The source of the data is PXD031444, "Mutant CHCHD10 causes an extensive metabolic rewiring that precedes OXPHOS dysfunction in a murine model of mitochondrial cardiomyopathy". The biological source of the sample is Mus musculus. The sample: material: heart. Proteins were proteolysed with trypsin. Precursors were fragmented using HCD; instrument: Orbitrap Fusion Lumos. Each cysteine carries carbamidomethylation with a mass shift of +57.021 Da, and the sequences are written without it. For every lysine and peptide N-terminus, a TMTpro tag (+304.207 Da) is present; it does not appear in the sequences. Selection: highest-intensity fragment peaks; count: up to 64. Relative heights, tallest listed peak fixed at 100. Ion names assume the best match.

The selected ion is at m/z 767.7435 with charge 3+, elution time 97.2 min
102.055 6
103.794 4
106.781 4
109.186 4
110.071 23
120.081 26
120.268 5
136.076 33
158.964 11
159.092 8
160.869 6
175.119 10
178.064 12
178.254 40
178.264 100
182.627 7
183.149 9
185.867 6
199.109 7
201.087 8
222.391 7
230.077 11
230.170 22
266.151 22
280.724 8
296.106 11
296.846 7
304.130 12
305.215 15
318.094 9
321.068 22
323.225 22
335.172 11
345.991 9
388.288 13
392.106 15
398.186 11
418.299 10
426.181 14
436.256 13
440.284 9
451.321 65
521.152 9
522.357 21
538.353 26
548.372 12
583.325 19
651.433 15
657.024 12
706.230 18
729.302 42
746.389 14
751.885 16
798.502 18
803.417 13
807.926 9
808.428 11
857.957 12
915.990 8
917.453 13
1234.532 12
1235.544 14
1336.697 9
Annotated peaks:
* 451.321 = y1
* 538.353 = y2
* 651.433 = y3
* 798.502 = y4
* 436.256 = b1
* 583.325 = b2
* 746.389 = b3
* 803.417 = b4
* 917.453 = b5
* 1234.532 = b8
* 440.284 = y5-H2O^2
* 318.094 = int. SDD
* 120.081 = immonium F
* 136.076 = immonium Y
* 305.215 = intact tag
* 1235.544 = b8 M+1
Top hit: MFYGNSDDIGVFLSK [secure]
Mods: only the fixed ones | Backbone bonds with an ion: 10 of 14 | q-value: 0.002 | From protein: Recombining binding protein suppressor of hairless (Rbpj, P31266) | Location: 171-185 | Species: Mus musculus | Neutral mass: 2300.209 Da | Order not shown by the fragments: S6-D8, I9-V11